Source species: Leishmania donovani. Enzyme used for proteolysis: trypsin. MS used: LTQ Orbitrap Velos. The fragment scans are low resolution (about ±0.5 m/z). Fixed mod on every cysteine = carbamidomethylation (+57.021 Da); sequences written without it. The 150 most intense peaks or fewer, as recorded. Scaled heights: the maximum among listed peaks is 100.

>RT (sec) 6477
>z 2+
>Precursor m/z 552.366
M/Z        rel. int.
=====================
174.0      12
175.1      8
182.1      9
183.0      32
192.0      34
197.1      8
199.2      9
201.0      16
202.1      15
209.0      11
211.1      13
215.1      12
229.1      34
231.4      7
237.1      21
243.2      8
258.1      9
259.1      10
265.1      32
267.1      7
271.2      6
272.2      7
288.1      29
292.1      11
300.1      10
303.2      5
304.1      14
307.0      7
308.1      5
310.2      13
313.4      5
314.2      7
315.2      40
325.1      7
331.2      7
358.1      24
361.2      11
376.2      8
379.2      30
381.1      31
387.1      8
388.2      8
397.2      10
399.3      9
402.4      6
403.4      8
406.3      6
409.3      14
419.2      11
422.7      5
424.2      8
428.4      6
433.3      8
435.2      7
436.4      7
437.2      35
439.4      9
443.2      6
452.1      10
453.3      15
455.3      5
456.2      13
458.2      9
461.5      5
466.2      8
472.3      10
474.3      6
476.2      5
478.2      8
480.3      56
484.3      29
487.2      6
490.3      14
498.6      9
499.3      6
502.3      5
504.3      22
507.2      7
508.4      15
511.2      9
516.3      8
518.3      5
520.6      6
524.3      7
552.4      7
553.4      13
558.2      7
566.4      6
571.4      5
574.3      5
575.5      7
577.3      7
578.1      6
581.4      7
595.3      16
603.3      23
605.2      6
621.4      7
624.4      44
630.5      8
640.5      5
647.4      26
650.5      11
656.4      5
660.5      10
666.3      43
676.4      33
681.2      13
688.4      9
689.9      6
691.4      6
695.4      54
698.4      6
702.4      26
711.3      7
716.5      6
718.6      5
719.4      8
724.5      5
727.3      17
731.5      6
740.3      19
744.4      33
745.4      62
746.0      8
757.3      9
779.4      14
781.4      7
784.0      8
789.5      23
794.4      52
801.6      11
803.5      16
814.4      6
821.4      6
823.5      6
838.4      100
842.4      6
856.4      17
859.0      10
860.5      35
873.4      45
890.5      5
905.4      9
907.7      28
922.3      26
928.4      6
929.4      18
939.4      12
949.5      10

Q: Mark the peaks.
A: 315.2 -> y3, 624.4 -> y6, 695.4 -> y7, 794.4 -> y8, 907.7 -> y9, 197.1 -> b2, 310.2 -> b3, 409.3 -> b4, 480.3 -> b5, 577.3 -> b6, 676.4 -> b7, 789.5 -> b8, 292.1 -> b3-H2O

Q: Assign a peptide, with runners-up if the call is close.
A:
1. VPIVAPVIPAK - high, 99%